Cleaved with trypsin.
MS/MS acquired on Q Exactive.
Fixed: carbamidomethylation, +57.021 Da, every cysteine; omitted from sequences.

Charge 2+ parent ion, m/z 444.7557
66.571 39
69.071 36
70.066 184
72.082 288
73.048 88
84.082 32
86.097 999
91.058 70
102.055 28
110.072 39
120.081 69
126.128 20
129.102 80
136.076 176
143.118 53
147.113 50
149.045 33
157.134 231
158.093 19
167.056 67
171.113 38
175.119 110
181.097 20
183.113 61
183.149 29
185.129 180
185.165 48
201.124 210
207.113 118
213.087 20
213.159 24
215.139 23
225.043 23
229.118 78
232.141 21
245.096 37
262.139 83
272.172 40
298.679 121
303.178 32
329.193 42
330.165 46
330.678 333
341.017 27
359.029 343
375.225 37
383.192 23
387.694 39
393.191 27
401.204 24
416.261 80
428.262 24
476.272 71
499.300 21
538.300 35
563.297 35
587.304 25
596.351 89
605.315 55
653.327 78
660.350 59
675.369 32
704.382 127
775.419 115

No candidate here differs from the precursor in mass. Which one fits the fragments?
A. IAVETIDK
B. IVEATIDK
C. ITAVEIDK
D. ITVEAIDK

Result: A, IAVETIDK. How many b and y ions does each candidate match? 8 for A, 6 for B, 5 for C and 5 for D.

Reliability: 0.99
Assignments: 147.113 is y1 | 262.139 is y2 | 375.225 is y3 | 476.272 is y4 | 605.315 is y5 | 704.382 is y6 | 775.419 is y7 | 185.129 is b2 | 129.102 is y1-H2O | 587.304 is y5-H2O | 157.134 is a2 | 330.165 is int(VET) | 401.204 is int(AVET) | 72.082 is immonium V | 84.082 is immonium K-NH3 | 86.097 is immonium L/I | 102.055 is immonium E